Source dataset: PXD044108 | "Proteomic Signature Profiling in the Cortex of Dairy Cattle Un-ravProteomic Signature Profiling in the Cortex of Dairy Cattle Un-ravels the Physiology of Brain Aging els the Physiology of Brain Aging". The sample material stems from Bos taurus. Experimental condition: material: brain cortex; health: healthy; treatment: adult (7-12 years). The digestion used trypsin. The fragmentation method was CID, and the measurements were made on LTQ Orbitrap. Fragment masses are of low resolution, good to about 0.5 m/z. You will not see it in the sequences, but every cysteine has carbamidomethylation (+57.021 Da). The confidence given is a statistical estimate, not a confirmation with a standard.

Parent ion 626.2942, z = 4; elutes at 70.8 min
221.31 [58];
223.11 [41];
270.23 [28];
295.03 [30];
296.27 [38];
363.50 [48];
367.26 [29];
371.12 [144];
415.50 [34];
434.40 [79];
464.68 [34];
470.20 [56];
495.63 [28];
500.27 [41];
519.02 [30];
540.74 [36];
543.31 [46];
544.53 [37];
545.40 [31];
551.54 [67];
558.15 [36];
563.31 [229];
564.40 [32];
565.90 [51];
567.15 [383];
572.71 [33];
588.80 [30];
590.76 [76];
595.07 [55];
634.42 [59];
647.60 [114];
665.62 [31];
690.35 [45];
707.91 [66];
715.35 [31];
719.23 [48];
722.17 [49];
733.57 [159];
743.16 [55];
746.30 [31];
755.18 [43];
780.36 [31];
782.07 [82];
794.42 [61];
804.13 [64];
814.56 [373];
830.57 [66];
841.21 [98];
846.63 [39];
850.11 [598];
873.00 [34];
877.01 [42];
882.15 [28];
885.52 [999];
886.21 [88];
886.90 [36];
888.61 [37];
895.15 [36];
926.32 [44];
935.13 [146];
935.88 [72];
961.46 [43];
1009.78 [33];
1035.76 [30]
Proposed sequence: KGDAPAAEAEAN(deam)EKDEAAVAEGTEK
Posterior probability: 0.90
Chemical formula: C102H164N28O45; Monoisotopic mass: 2501.1405 Da; Error: +2.9 ppm; Matched intensity: 63%; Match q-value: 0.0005; Source protein: Neuromodulin (GAP43, P06836); Position in protein: 56-80; Organism: Bos taurus; Precursor neutral mass: 2501.148 Da
Explained peaks:
m/z 434.40: y4
m/z 563.31: y5
m/z 634.42: y6
m/z 733.57: y7
m/z 782.07: y15++
m/z 846.63: y16++
m/z 882.15: y17++
m/z 371.12: b8++
m/z 814.56: b16++
m/z 850.11: b17++
m/z 567.15: b17+++
m/z 885.52: b18++
m/z 935.13: b19++
m/z 647.60: b20+++
m/z 841.21: b17-H2O++
m/z 564.40: y5 isotope